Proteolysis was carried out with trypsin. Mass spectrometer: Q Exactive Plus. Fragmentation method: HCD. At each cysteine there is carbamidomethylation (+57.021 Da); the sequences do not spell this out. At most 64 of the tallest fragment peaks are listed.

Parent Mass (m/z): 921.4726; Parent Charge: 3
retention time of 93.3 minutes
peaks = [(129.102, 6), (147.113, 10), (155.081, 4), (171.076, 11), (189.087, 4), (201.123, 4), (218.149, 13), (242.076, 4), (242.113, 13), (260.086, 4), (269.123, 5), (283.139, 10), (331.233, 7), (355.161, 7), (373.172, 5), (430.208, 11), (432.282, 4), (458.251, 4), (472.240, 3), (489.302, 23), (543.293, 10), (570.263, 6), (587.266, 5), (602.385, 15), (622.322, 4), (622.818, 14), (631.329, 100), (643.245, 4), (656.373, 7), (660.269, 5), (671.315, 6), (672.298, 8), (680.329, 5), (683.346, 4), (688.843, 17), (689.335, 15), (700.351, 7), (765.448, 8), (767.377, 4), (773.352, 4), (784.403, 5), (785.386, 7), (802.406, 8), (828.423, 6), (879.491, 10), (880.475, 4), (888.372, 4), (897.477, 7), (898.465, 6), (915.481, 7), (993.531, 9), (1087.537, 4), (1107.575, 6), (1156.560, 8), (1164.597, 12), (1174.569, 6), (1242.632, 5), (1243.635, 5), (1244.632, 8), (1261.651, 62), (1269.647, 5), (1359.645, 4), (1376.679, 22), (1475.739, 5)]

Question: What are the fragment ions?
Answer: {"147.113": "y1 +K", "218.149": "y2 +A", "331.233": "y3 +L", "432.282": "y4 +T", "489.302": "y5 +G", "602.385": "y6 +I", "765.448": "y7 +Y", "879.491": "y8 +N", "993.531": "y9 +N", "1107.575": "y10 +N", "1164.597": "y11 +G", "1261.651": "y12 +P", "631.329": "y12^2", "1376.679": "y13 +D", "688.843": "y13^2", "1475.739": "y14 +V", "189.087": "b2 +TS", "802.406": "b8", "1087.537": "b11 +LGD", "1174.569": "b12 +S", "129.102": "y1-H2O", "201.123": "y2-NH3", "1243.635": "y12-H2O", "1244.632": "y12-NH3", "622.322": "y12-H2O^2", "622.818": "y12-NH3^2", "1359.645": "y13-NH3", "680.329": "y13-NH3^2", "171.076": "b2-H2O", "242.113": "b3-H2O", "671.315": "b7-H2O", "672.298": "b7-NH3", "784.403": "b8-H2O", "785.386": "b8-NH3", "897.477": "b9-H2O", "898.465": "b9-NH3", "1156.560": "b12-H2O", "1269.647": "b13-H2O", "155.081": "int PG", "242.076": "int GDS-H2O", "260.086": "int GDS", "269.123": "int PGN", "283.139": "int PAN", "373.172": "int LGDS", "430.208": "int PANF", "543.293": "int PANFI", "656.373": "int PANFIL", "660.269": "int PGNNNY"}

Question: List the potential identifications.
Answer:
#1 TSAPANFILGDSLVDPGNNNYIGTLAK - high

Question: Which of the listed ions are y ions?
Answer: y1, y2, y3, y4, y5, y6, y7, y8, y9, y10, y11, y12, y13 and y14.

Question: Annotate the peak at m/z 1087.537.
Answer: m/z 1087.537 is due to b11, that is, the first 11 residues (TSAPANFILGD), charge 1+.

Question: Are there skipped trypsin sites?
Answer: Missed cleavages: none.